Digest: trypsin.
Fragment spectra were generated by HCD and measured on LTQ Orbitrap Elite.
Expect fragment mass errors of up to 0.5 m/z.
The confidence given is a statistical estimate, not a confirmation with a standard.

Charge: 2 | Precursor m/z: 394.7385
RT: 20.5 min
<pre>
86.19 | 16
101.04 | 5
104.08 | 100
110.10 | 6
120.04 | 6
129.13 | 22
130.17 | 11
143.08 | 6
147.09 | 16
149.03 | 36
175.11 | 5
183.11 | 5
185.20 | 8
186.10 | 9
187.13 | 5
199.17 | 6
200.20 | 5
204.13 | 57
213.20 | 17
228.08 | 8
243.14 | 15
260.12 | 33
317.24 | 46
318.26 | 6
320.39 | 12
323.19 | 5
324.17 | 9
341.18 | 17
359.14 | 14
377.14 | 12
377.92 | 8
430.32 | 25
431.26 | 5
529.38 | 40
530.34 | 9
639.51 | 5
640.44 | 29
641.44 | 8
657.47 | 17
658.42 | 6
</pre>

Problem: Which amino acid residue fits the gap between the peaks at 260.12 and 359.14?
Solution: Peak-to-peak difference 99.02; matches valine (V), residue mass 99.07.

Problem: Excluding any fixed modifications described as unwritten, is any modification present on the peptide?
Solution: No, nothing to report.

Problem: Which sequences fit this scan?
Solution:
1) MQVLIGK - 0.90

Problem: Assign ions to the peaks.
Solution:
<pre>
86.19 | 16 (L/I immonium)
101.04 | 5 (n/a)
104.08 | 100 (n/a)
110.10 | 6 (n/a)
120.04 | 6 (n/a)
129.13 | 22 (y1-H2O)
130.17 | 11 (n/a)
143.08 | 6 (n/a)
147.09 | 16 (y1)
149.03 | 36 (n/a)
175.11 | 5 (n/a)
183.11 | 5 (n/a)
185.20 | 8 (n/a)
186.10 | 9 (y2-H2O)
187.13 | 5 (n/a)
199.17 | 6 (n/a)
200.20 | 5 (n/a)
204.13 | 57 (y2)
213.20 | 17 (n/a)
228.08 | 8 (n/a)
243.14 | 15 (b2-NH3)
260.12 | 33 (b2)
317.24 | 46 (y3)
318.26 | 6 (n/a)
320.39 | 12 (n/a)
323.19 | 5 (n/a)
324.17 | 9 (n/a)
341.18 | 17 (b3-H2O)
359.14 | 14 (b3)
377.14 | 12 (n/a)
377.92 | 8 (n/a)
430.32 | 25 (y4)
431.26 | 5 (y4 iso1)
529.38 | 40 (y5)
530.34 | 9 (y5 iso1)
639.51 | 5 (y6-H2O)
640.44 | 29 (y6-NH3)
641.44 | 8 (y6-NH3 iso1)
657.47 | 17 (y6)
658.42 | 6 (y6 iso1)
</pre>

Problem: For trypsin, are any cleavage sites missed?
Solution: No.